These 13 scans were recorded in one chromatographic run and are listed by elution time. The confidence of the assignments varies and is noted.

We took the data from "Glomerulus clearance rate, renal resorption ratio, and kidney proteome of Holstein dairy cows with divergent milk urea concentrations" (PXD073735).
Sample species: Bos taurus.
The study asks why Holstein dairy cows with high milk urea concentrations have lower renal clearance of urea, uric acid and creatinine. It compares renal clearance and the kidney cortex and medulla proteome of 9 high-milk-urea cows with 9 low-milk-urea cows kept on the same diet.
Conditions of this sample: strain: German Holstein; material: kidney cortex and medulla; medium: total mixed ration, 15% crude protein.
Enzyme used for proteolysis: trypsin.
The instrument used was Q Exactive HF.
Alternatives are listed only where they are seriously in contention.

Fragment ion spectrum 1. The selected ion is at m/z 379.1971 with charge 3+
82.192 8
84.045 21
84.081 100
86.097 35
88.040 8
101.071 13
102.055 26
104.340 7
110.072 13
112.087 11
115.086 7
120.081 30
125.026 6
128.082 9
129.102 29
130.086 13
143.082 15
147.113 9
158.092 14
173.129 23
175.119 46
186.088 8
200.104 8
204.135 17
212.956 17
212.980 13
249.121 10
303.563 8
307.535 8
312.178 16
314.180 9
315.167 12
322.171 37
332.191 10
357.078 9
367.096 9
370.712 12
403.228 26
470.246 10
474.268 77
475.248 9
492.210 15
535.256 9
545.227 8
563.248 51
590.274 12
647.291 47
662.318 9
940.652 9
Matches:
1. KAM[+31.9898]EAVAAQGK [0.85]
2. none of these [0.15]
Peak annotations: immonium K-NH3 at 84.081; y5 at 474.268; b5 at 563.248; y1-H2O at 129.102; immonium E at 102.055; y4 at 403.228; immonium E-H2O at 84.045; y2 at 204.135; b4 at 492.210; y1-NH3 at 130.086; immonium Q at 101.071; y3-NH3 at 315.167; y3 at 332.191; b6 at 662.318; y7-NH3++ at 314.180; y1 at 147.113; a5 at 535.256

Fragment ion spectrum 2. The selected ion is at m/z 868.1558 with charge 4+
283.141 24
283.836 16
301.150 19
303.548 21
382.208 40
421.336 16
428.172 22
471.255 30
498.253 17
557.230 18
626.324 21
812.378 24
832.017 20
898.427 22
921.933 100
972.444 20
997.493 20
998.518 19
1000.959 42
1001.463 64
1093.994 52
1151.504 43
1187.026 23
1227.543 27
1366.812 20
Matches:
1. NVSVAPGSADVVAN[+0.9840]GEGTPGDEQAENKGEDQAGAVK as its M+1 isotope [0.90]
Peak annotations: y18++ at 921.933; y20++ isotope at 1001.463; y22++ at 1093.994; y23++ at 1151.504; y20++ at 1000.959; b4-H2O at 382.208; b5 at 471.255; y25-H2O++ at 1227.543; b3-H2O at 283.141; y24++ at 1187.026; b10 at 898.427; b11 at 997.493; y19++ at 972.444; b3 at 301.150

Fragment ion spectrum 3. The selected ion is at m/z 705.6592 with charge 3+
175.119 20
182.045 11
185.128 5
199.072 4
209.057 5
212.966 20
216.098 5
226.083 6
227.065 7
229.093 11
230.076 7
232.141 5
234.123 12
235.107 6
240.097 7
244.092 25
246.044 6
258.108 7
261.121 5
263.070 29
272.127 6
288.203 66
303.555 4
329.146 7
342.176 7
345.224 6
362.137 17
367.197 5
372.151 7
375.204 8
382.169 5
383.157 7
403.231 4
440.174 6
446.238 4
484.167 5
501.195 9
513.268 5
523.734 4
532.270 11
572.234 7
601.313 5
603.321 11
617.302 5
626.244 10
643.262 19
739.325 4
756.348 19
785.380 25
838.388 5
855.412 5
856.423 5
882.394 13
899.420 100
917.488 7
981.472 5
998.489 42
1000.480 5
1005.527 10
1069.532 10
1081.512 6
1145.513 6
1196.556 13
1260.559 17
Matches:
1. DQQEAALVDM[+15.9949]VND[-18.0106]GVEDLR [0.85]
2. none of these [0.15]
Peak annotations: y8 at 899.420; y2 at 288.203; y9 at 998.489; DM[+15.9949] internal at 263.070; b2 at 244.092; y7 at 785.380; y1 at 175.119; b6 at 643.262; b7 at 756.348; y11 at 1260.559; VDM[+15.9949] internal at 362.137; y8-NH3 at 882.394; y11-CH4SO at 1196.556; y4 at 532.270; b6-NH3 at 626.244; b4 at 501.195; b2-NH3 at 227.065; b3 at 372.151; b5 at 572.234; QE internal at 258.108; QE-H2O internal at 240.097; QEA internal at 329.146; D[-18.0106]GVE internal at 383.157; b2-H2O at 226.083; y10 at 1145.513; b4-NH3 at 484.167; AL internal at 185.128; y9-NH3 at 981.472; b8 at 855.412; b8-NH3 at 838.388; a2 at 216.098; y18++ at 1000.480; y3 at 403.231; b7-NH3 at 739.325

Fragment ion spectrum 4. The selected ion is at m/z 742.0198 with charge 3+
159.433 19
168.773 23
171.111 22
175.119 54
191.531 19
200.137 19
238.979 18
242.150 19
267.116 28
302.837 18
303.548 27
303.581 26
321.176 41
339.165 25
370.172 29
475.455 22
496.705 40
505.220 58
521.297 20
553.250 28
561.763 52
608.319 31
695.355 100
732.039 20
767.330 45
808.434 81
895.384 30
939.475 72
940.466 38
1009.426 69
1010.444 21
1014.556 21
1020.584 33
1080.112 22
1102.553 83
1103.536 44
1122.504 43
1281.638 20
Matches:
1. N[+0.9840]QDHSALQNLYMLSSTVSSK [0.60]
2. NQ[+0.9840]DHSALQNLYMLSSTVSSK [0.30]
Too few site-determining ions to place the modification firmly.
Peak annotations for the first candidate: y7 at 695.355; y10 at 1102.553; y8 at 808.434; y9 at 939.475; b9 at 1009.426; b9++ at 505.220; b10++ at 561.763; b7 at 767.330; b10 at 1122.504; y3 at 321.176; b9-NH3++ at 496.705; y6 at 608.319; b8 at 895.384; b10-NH3++ at 553.250; y5 at 521.297; LQ internal at 242.150

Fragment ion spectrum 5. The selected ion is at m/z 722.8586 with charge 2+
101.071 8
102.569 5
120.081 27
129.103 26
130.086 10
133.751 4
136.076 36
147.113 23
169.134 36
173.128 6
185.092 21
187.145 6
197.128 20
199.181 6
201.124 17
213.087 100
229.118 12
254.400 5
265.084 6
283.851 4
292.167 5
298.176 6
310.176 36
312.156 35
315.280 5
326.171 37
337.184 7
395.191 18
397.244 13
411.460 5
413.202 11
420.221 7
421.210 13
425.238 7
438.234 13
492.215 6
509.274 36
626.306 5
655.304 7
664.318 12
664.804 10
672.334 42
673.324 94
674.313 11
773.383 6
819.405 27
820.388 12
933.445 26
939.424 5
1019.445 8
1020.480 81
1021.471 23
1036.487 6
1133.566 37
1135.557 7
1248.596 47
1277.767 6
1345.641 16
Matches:
1. VPDLSNFYAQYK [0.99]
Peak annotations: PD internal at 213.087; y11++ at 673.324; y8 at 1020.480; y10 at 1248.596; y5 at 672.334; y9 at 1133.566; PDL internal at 326.171; y4 at 509.274; y2 at 310.176; immonium Y at 136.076; a2 at 169.134; b3 at 312.156; immonium F at 120.081; y6 at 819.405; y7 at 933.445; y1-H2O at 129.103; y1 at 147.113; PD-CO internal at 185.092; b2 at 197.128; LS internal at 201.124; y11 at 1345.641; a4 at 397.244; y3-NH3 at 421.210; y3 at 438.234; y11-H2O++ at 664.318; DL internal at 229.118; PDLSNF internal at 674.313; PDLS internal at 413.202; y11-NH3++ at 664.804; y1-NH3 at 130.086; immonium Q at 101.071; y3-H2O at 420.221; y5-NH3 at 655.304; b4 at 425.238; LS-CO internal at 173.128; b7 at 773.383; y2-H2O at 292.167

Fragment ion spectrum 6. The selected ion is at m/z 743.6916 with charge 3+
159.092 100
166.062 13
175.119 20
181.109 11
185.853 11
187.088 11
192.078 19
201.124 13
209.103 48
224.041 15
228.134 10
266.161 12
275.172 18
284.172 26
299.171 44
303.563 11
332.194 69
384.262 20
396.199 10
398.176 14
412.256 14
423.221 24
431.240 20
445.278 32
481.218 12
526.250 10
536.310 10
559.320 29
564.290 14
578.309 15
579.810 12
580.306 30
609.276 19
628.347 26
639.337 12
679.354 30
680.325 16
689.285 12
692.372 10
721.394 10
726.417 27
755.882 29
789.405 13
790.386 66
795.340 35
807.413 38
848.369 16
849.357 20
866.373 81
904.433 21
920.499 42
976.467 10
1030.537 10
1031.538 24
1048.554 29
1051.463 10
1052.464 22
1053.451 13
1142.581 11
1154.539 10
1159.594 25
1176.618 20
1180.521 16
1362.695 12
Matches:
1. AHSNAQADAWQQIQTFFHK as its M+1 isotope [0.99]
Peak annotations: immonium W at 159.092; b9 at 866.373; y6-NH3 at 790.386; b2 at 209.103; y7 at 920.499; y6 at 807.413; b8 at 795.340; y9-NH3++ at 580.306; y5 at 679.354; y8 at 1048.554; y2 at 284.172; y9-NH3 at 1159.594; y8-NH3 at 1031.538; b10 at 1052.464; y3 at 431.240; b9-NH3 at 849.357; y9 at 1176.618; b6 at 609.276; b9-H2O at 848.369; b11 at 1180.521; y4 at 578.309; b8++ at 398.176; y6-H2O at 789.405; y9-H2O++ at 579.810; y2-H2O at 266.161; y10 at 1362.695; b5 at 481.218; a2 at 181.109; y8-H2O at 1030.537

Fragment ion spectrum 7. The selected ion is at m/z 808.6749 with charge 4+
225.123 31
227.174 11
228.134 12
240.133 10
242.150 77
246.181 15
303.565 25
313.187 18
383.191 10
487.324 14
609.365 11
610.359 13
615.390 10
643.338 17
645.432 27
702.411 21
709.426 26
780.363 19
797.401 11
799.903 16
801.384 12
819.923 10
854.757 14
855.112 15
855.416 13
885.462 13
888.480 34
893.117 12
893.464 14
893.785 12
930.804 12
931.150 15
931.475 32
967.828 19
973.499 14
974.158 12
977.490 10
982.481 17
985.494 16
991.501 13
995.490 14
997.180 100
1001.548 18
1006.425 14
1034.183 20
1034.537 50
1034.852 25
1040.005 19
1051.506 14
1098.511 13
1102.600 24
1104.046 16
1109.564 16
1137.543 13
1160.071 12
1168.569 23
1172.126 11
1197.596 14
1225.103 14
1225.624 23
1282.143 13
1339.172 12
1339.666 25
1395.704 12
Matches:
1. LQAQLDLIEKDYADREAQELWSQLQVK as its M+1 isotope [0.98]
Peak annotations: y25+++ at 997.180; b2 at 242.150; y7 at 888.480; b2-NH3 at 225.123; y22++ isotope at 1339.666; y19++ at 1168.569; y6 at 702.411; y17++ at 1040.005; b3 at 313.187; y16++ at 982.481; y18++ at 1104.046; b14-H2O++ at 799.903; y2 at 246.181; y20++ at 1225.103; y24+++ at 973.499; y4 at 487.324; y23+++ at 930.804; QV internal at 228.134; y19-NH3++ at 1160.071; y22++ at 1339.172; y23++ at 1395.704; y22+++ at 893.117; LI internal at 227.174; y5 at 615.390

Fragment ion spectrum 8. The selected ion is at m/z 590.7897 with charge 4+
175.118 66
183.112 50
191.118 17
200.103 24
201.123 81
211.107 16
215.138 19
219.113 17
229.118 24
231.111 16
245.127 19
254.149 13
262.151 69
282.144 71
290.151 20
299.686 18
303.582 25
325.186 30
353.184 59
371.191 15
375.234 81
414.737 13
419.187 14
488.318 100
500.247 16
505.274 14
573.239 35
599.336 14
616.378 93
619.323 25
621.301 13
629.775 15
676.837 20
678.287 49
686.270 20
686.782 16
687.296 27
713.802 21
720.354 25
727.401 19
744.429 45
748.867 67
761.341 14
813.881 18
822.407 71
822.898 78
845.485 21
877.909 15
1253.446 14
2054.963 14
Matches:
1. EVAAFAQFGSDLDAATQQLLSR + a sodium ion in place of a proton (+21.982 Da) (site open) [0.90]
Peak annotations: y4 at 488.318; y5 at 616.378; y3 at 375.234; a2 at 201.123; b3-H2O at 282.144; y15++ at 822.407; y2 at 262.151; y14++ at 748.867; y1 at 175.118; b4-H2O at 353.184; y6 at 744.429; y11++ at 619.323; y13++ at 720.354; AQ internal at 200.103; b2 at 229.118; y7 at 845.485; AAF internal at 290.151; y12++ at 676.837; y6-NH3 at 727.401; y2-NH3 at 245.127; y15-NH3++ at 813.881; y5-H2O++ at 299.686; AF internal at 219.113; AF-CO internal at 191.118; b2-H2O at 211.107; b5-H2O at 500.247; b4 at 371.191; y16-NH3++ at 877.909; y7-NH3++ at 414.737

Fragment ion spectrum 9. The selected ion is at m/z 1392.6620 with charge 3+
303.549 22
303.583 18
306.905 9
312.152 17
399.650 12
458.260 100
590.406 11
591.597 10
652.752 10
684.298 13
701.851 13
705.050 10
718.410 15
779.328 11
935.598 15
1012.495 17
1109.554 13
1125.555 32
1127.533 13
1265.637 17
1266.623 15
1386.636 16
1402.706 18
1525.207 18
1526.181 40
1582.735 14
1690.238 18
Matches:
1. IPDPSTWTLNPDASYVYYC[+71.0371]ANETVHGVEFDFIPDVK as its M+2 isotope [0.60]
2. none of these [0.40]
Peak annotations: y4 at 458.260; b10 at 1125.555; y12 at 1402.706; y26++ at 1525.207; PDV internal at 312.152; y11 at 1265.637; y6 at 718.410; y12++ at 701.851; y19++ at 1127.533; y9 at 1109.554; PDPSTW internal at 684.298

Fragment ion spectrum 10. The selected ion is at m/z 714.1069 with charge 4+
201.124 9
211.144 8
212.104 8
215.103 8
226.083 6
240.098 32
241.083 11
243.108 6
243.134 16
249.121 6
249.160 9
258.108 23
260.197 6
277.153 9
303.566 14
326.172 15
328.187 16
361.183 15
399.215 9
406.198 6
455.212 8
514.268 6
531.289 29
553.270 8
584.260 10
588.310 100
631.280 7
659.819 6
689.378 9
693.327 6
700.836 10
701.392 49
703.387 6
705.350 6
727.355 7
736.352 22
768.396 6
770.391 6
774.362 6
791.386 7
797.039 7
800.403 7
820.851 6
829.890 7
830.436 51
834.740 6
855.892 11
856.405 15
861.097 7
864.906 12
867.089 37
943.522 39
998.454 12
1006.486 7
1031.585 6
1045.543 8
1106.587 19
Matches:
1. EIPLDKEM[+15.9949]QDAFQNAYLELGGLGER as its M+1 isotope [0.80]
2. none of these [0.20]
Peak annotations: y6 at 588.310; y8 at 830.436; y7 at 701.392; y9 at 943.522; y5 at 531.289; y10 at 1106.587; b2 at 243.134; y3 at 361.183; PLD internal at 326.172; b15-H2O++ at 864.906; YL internal at 277.153; YL-CO internal at 249.160; IP internal at 211.144; QN internal at 243.108; y5-NH3 at 514.268; YLE internal at 406.198

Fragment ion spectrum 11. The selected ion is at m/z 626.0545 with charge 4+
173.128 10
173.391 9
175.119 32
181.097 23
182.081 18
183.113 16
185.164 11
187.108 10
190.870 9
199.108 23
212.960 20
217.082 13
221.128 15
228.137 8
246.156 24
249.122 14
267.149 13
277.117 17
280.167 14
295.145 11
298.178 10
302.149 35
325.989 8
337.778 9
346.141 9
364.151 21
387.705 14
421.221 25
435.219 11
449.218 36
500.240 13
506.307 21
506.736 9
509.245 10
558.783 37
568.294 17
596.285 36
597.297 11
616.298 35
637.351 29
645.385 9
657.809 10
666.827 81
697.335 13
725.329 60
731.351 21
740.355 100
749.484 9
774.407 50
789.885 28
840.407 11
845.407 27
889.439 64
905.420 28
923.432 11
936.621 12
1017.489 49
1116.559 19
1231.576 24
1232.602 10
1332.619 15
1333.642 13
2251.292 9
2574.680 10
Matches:
1. PGFFFEPTVFTDVQDHMFIAR [0.99]
Peak annotations: y12++ at 740.355; y11++ at 666.827; y7 at 889.439; b6 at 725.329; y6 at 774.407; y8 at 1017.489; y9++ at 558.783; b5 at 596.285; b4 at 449.218; y10++ at 616.298; b3 at 302.149; y1 at 175.119; y5 at 637.351; y13++ at 789.885; b8-H2O at 905.420; a4 at 421.221; y2 at 246.156; y10 at 1231.576; PT-H2O internal at 181.097; PT internal at 199.108; y12-H2O++ at 731.351; FTD internal at 364.151; y4 at 506.307; y9 at 1116.559; a5 at 568.294; FE internal at 277.117; FT-CO internal at 221.128; y11 at 1332.619; y6++ at 387.705; FT internal at 249.122; PTV-H2O internal at 280.167; TD internal at 217.082; y8-H2O++ at 500.240; FF-CO internal at 267.149; a6 at 697.335; b8 at 923.432; y14++ at 840.407; FF internal at 295.145; y11-H2O++ at 657.809; PTV internal at 298.178; y8++ at 509.245; FTD-H2O internal at 346.141

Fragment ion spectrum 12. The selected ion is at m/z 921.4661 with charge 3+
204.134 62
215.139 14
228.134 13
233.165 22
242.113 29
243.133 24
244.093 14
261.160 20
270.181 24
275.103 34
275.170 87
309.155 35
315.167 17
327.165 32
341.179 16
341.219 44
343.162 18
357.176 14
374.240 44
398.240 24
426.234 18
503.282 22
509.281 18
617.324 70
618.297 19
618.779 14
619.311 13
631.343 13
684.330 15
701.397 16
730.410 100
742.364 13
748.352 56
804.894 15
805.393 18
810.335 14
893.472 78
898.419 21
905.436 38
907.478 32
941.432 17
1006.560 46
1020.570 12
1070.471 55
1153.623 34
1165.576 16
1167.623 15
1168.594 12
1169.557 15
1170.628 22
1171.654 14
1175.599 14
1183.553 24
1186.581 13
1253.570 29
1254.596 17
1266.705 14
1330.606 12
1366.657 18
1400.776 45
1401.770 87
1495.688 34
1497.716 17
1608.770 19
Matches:
1. VNVNC[+71.0371]AKTGYSASITFHTKPFYGGK as its M+1 isotope [0.35]
2. ESAVKQETESLHGSSGKLTGSTSSLNK [0.10]
3. none of these [0.55]
The fragments do not clearly separate these candidates.
Peak annotations for the first candidate: y2 at 204.134; y3 at 261.160; b13 at 1366.657; b9-NH3 at 941.432

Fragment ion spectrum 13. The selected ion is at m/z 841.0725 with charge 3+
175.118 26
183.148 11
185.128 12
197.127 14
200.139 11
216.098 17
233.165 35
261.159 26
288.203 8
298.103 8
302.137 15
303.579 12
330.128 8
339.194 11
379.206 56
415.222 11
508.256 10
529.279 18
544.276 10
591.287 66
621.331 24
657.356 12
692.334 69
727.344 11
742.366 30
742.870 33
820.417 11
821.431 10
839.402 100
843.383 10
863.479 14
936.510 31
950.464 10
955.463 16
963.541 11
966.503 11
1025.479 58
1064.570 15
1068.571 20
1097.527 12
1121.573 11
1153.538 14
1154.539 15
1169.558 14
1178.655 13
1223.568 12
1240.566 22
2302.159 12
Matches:
1. LFTEALYEEALSQWFTPDGFR as its M+1 isotope [0.90]
Peak annotations: y7 at 839.402; y6 at 692.334; y5 at 591.287; y8 at 1025.479; y3 at 379.206; a2 at 233.165; y1 at 175.118; b2 at 261.159; y10 at 1240.566; SQ internal at 216.098; y9 isotope at 1154.539; y9 at 1153.538; AL internal at 185.128; b6-H2O at 657.356; b7-H2O at 820.417; b5-H2O at 544.276; EEA internal at 330.128